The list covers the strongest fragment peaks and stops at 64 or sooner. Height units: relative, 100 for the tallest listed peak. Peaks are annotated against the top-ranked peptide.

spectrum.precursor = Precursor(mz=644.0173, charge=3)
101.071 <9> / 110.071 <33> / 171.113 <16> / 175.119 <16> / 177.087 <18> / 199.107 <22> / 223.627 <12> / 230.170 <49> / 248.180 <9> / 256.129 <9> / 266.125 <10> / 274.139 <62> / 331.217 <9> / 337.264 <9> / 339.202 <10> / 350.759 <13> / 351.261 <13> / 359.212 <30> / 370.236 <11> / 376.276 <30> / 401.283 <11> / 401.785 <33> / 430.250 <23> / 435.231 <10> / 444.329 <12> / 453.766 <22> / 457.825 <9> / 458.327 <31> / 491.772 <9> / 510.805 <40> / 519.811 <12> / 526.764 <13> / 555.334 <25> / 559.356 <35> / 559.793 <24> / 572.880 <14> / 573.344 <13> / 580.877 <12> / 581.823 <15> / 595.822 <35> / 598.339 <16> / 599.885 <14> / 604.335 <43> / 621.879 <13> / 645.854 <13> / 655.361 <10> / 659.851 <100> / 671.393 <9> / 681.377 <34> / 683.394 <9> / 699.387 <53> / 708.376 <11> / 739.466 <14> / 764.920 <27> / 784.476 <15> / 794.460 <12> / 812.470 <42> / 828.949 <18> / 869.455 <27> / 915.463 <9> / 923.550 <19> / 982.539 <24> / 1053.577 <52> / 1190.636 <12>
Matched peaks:
177.087  y2 +TG
274.139  y3 +P
359.212  b1 +[TMT6plex]-E
555.334  b3 +PV
683.394  b4 +Q
869.455  b6 +GE
982.539  b7 +I
1053.577  b8 +A
1190.636  b9 +H
595.822  b9++
659.851  b10++ +Q
708.376  b11++ +P
764.920  b12++ +L
828.949  b13++ +Q
256.129  y3-H2O
331.217  a1
339.202  int QPL
101.071  immonium Q
110.071  immonium H
230.170  intact tag
Proposed peptide: [TMT6plex]-EPVQGEIAHQPLQPTG
Confidence: 99%
Modifications: a TMT 6/10/11-plex tag on the N-terminus; Intensity explained: 41%; Source protein: Histidine-rich calcium-binding protein (Hrc, Q9WVE4); Taxon: Mus musculus; Precursor neutral mass: 1929.030 Da; Cleavage: one end was not made by the enzyme

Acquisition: Sample origin: Mus musculus. Recorded for this sample: strain: C57BL/6J; material: quadriceps muscle; extract: TiO2 phosphopeptide enrichment (acetyl-lysine flow-through); sex: male; mixed groups: young, aged, aged + Corylin, pooled reference. The peptides result from digestion with trypsin. The data come from Orbitrap Fusion Lumos.